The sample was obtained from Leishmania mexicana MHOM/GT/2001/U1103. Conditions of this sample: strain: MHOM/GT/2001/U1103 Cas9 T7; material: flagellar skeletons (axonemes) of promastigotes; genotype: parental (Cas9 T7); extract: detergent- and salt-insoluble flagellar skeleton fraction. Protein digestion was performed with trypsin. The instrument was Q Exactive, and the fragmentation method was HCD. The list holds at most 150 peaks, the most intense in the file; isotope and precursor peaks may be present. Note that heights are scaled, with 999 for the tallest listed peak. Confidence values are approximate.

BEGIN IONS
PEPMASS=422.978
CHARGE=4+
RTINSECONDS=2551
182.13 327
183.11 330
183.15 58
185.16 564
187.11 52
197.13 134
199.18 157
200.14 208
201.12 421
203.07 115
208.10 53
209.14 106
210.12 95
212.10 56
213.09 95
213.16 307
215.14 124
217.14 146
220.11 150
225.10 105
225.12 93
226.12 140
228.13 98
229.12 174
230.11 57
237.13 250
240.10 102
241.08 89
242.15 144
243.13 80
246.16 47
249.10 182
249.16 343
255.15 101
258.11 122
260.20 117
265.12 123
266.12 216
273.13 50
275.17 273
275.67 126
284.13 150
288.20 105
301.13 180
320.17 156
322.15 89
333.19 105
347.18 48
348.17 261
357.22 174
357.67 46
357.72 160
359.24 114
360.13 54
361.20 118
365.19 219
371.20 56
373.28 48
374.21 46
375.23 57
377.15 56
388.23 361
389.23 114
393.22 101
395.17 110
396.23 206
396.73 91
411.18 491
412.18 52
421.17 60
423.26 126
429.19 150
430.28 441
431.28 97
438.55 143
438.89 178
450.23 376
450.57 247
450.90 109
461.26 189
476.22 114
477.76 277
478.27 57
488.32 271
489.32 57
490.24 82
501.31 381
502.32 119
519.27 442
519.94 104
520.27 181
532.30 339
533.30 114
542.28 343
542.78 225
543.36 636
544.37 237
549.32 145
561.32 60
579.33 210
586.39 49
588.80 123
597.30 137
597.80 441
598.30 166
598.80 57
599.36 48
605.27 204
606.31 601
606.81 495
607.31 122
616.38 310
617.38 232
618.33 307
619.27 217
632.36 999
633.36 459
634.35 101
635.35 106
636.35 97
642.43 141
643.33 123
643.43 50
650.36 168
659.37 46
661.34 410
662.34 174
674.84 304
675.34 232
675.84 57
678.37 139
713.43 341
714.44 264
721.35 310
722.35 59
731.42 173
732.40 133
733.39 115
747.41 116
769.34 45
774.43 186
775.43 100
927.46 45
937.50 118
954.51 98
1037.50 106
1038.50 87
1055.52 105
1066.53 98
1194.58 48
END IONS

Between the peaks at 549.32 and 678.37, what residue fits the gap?
Difference 129.05, in line with glutamate (E) (residue mass 129.04).

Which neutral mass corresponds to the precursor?
1687.883 Da, from (m/z − 1.00728) × 4.

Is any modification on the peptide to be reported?
No modification to report.

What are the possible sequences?
1. LQVHQEYLEAFRR | 0.99

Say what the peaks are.
549.32: y4, 275.17: y4++, 678.37: y5, 396.23: y6++, 954.51: y7, 477.76: y7++, 542.28: y8++, 674.84: y10++, 450.23: y10+++, 242.15: b2, 461.26: y3-NH3, 532.30: y4-NH3, 661.34: y5-NH3, 774.43: y6-NH3, 937.50: y7-NH3, 1066.53: y8-NH3, 225.12: b2-NH3, 1194.58: b10-NH3, 597.30: b10-H2O++, 365.19: int. QVH, 377.15: int. HQE-H2O, 395.17: int. HQE, 421.17: int. QEY, 275.67: y4++ iso1, 396.73: y6++ iso1, 450.57: y10+++ iso1, 450.90: y10+++ iso2, 542.78: y8++ iso1, 662.34: y5-NH3 iso1, 675.34: y10++ iso1, 675.84: y10++ iso2, 775.43: y6-NH3 iso1

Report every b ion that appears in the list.
b2.